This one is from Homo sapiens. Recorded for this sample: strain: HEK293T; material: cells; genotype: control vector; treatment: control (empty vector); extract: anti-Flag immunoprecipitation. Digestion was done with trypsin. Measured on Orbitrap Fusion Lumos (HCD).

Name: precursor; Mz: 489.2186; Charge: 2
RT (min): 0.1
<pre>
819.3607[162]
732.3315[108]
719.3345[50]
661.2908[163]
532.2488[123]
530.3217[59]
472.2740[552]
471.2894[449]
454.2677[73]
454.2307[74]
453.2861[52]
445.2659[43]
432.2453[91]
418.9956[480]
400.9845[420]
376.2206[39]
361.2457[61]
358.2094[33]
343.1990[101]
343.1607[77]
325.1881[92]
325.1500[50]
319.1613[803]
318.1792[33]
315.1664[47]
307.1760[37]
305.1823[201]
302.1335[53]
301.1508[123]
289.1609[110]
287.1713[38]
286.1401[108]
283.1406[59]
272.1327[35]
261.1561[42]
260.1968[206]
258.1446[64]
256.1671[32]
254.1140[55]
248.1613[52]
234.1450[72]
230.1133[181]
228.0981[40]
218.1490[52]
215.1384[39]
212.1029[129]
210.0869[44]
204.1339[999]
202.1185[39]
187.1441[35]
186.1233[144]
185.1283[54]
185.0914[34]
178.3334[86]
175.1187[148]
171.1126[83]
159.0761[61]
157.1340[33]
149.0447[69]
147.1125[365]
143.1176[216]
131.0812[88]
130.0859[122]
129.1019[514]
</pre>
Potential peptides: {"GTSAEQDNR": "90%"}
PTMs: none
Molecular formula: C36H60N14O18
Explained intensity: 11%
Cleavages seen: 6 of 8
Source protein: Serine/arginine repetitive matrix protein 1 (SRRM1, Q8IYB3)
Taxon: Homo sapiens
Order not fixed by the main ion series: G1-T2, Q6-D7
Peak identities:
ion	m/z
y(1)	175.1187
y(2)	289.1609
y(4)	532.2488
y(5)	661.2908
y(6)	732.3315
y(7)	819.3607
b(2)	159.0761
y(2)-NH3	272.1327
b(3)-H2O	228.0981
a(2)	131.0812